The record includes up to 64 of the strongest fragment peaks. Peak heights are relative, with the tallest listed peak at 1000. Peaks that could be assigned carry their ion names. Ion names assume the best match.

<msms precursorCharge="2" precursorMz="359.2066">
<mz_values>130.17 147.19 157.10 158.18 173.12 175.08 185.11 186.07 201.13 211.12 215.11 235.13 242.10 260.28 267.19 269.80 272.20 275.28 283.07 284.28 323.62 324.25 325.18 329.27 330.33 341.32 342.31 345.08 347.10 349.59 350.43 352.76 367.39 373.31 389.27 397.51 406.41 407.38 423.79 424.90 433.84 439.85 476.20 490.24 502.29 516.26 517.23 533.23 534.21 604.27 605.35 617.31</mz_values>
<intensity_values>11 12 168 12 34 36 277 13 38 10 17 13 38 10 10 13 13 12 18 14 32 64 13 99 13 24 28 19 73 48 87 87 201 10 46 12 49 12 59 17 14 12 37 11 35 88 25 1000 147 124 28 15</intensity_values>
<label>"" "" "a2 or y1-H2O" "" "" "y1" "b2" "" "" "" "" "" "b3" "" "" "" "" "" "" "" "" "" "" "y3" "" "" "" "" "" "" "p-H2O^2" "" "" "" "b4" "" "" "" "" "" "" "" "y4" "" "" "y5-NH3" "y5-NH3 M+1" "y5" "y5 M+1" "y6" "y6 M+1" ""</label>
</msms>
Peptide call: IAGFGPR 0.99
Molecular formula: C33H52N10O8
Calculated mass: 716.3970 Da
Intensity explained: 67%
Bond coverage: 5 of 6
Order not shown by the fragments: G5-P6

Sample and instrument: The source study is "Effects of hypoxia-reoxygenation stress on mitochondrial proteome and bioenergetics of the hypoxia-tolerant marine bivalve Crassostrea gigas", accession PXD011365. The sample was sourced from Magallana gigas. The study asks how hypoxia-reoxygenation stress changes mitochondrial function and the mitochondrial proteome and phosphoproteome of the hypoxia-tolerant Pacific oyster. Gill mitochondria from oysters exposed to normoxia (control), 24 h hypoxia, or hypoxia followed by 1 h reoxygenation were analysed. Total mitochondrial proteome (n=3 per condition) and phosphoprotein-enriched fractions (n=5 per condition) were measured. The sample: material: gill mitochondria; extract: phosphoprotein-enriched mitochondrial proteins. Cleaved with trypsin. Expect fragment mass errors of up to 0.5 m/z.